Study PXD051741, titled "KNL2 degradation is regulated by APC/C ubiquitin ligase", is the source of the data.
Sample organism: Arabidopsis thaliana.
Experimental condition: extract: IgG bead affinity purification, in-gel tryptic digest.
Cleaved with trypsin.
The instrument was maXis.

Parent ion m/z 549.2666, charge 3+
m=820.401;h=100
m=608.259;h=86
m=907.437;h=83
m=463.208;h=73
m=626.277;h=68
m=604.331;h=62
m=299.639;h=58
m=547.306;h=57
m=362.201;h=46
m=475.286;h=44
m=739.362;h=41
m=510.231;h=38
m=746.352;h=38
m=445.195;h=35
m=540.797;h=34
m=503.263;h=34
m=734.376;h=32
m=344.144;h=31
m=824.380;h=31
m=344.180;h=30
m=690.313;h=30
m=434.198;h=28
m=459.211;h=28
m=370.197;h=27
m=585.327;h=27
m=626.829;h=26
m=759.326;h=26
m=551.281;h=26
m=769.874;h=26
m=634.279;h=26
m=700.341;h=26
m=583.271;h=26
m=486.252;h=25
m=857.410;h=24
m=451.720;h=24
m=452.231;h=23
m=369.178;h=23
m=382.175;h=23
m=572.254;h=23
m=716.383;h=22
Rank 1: SHHTYLSSEELSQK (confidence 99%)
PTMs: none | Molecular formula: C70H108N20O26 | Monoisotopic mass: 1644.7744 Da | Error: +2.2 ppm | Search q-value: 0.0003 | Stretches of unproven order: S1-T4, S8-E9, S12-K14
What each peak is:
m=820.401;h=100 (y7)
m=608.259;h=86 (b5-H2O)
m=907.437;h=83 (y8)
m=463.208;h=73 (b4)
m=626.277;h=68 (b5)
m=604.331;h=62 (y5)
m=299.639;h=58 (n/a)
m=547.306;h=57 (n/a)
m=362.201;h=46 (y3)
m=475.286;h=44 (y4)
m=739.362;h=41 (b6)
m=510.231;h=38 (n/a)
m=746.352;h=38 (n/a)
m=445.195;h=35 (b4-H2O)
m=540.797;h=34 (n/a)
m=503.263;h=34 (n/a)
m=734.376;h=32 (n/a)
m=344.144;h=31 (b3-H2O)
m=824.380;h=31 (n/a)
m=344.180;h=30 (n/a)
m=690.313;h=30 (n/a)
m=434.198;h=28 (n/a)
m=459.211;h=28 (int SEEL)
m=370.197;h=27 (n/a)
m=585.327;h=27 (n/a)
m=626.829;h=26 (n/a)
m=759.326;h=26 (n/a)
m=551.281;h=26 (n/a)
m=769.874;h=26 (n/a)
m=634.279;h=26 (n/a)
m=700.341;h=26 (n/a)
m=583.271;h=26 (n/a)
m=486.252;h=25 (n/a)
m=857.410;h=24 (n/a)
m=451.720;h=24 (n/a)
m=452.231;h=23 (n/a)
m=369.178;h=23 (n/a)
m=382.175;h=23 (n/a)
m=572.254;h=23 (n/a)
m=716.383;h=22 (n/a)